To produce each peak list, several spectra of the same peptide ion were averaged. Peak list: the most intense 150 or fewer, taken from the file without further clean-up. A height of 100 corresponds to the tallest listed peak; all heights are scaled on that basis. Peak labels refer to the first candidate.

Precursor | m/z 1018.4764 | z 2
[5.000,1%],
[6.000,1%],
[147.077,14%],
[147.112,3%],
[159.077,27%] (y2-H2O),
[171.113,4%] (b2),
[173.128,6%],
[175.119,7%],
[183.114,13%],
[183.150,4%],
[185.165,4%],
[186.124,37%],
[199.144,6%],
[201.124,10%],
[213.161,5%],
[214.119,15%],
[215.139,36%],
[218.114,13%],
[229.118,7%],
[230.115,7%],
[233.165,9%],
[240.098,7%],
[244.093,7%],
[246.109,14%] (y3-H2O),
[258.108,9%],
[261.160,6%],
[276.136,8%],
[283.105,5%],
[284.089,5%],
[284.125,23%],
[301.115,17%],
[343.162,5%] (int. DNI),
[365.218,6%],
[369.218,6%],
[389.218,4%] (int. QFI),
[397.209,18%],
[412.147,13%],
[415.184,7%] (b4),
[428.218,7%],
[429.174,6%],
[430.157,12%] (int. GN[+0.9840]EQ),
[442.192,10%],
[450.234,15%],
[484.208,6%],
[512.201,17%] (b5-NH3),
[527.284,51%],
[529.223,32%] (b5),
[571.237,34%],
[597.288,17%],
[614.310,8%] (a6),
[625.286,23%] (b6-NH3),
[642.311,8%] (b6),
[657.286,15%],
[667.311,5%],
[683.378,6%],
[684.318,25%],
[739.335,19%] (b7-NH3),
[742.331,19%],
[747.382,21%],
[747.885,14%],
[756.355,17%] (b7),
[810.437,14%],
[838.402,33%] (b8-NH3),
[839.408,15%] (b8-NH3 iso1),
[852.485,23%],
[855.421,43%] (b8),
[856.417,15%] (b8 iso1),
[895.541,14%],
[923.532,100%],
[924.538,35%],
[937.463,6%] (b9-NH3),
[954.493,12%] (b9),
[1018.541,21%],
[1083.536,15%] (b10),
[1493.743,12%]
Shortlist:
1. LGEDNINVVEGN[+0.9840]EQFISAS [0.90]
Modified residues: deamidation on N12 | Elemental formula: C86H134N22O35 | Calculated mass: 2034.9382 Da | Bond coverage: 8 of 18 | Order not shown by the fragments: L1-G2, E3-D4, G11-S19

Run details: Sample species: Escherichia coli. The fragmentation method was HCD.